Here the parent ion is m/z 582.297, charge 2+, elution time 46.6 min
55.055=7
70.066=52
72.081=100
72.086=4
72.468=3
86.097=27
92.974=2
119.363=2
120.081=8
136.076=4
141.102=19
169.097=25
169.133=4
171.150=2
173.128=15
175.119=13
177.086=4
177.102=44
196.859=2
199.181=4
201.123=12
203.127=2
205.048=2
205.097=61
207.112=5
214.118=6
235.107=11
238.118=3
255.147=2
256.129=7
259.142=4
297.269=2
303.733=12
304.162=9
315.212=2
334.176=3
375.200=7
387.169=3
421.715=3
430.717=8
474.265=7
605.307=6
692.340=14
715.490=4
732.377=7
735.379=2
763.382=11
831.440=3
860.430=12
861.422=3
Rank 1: GFVPASMVAER
Confidence: 0.99
Mods: none | Theoretical neutral mass: 1162.5805 Da | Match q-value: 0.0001 | Measured neutral mass: 1162.579 Da | Order not shown by the fragments: G1-F2
Assigned peaks:
70.066	imm P
72.081	imm V
120.081	imm F
141.102	internal PA-CO
169.097	internal PA
175.119	y1
177.102	a2
205.097	b2
238.118	internal PAS-H2O
256.129	internal PAS
304.162	b3
375.200	y3
387.169	internal PASM
421.715	y8-H2O²⁺
430.717	y8²⁺
474.265	y4
605.307	y5
692.340	y6
763.382	y7
860.430	b9

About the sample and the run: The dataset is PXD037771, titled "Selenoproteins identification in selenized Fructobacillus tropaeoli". Sample origin: Fructobacillus tropaeoli. The sample: strain: CRL 2034; material: cell-free extract; medium: MRSf; time: 24 h growth; extract: size-exclusion chromatography selenium peak fraction, trypsin digest. Digestion protease: trypsin. Mass spectrometer Q Exactive HF, fragmentation HCD.